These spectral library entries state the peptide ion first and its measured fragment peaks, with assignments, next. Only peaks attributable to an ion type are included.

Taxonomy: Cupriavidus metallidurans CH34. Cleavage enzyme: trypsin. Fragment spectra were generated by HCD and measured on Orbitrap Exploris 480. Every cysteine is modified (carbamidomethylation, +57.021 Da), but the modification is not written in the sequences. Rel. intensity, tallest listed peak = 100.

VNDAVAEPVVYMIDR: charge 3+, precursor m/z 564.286
169.133 <37%> = internal-PV-28
171.113 <12%> = internal-AV
173.092 <12%> = internal-AE-28
175.119 <75%> = y1
187.072 <12%> = internal-DA
197.128 <25%> = internal-PV
201.087 <9%> = internal-AE
201.123 <33%> = internal-ID-28
214.118 <10%> = b2
229.121 <8%> = internal-ID
230.078 <15%> = internal-ND
235.144 <14%> = internal-VY-28
263.140 <11%> = internal-VY
267.115 <11%> = internal-YM-28
273.119 <10%> = y2-17
286.141 <15%> = internal-DAV
290.146 <8%> = y2
295.110 <9%> = internal-YM
296.196 <8%> = internal-PVV
301.115 <25%> = internal-NDA
329.146 <18%> = b3
357.179 <10%> = internal-DAVA
383.155 <10%> = b4-17
386.203 <10%> = y3-17
400.183 <31%> = b4
403.232 <20%> = y3
482.225 <9%> = b5-17
499.252 <11%> = b5
534.270 <56%> = y4
570.289 <11%> = b6
682.310 <8%> = b7-17
697.333 <100%> = y5
699.331 <32%> = b7
796.401 <93%> = y6
895.474 <19%> = y7
992.521 <32%> = y8
Certainty: secure, 99%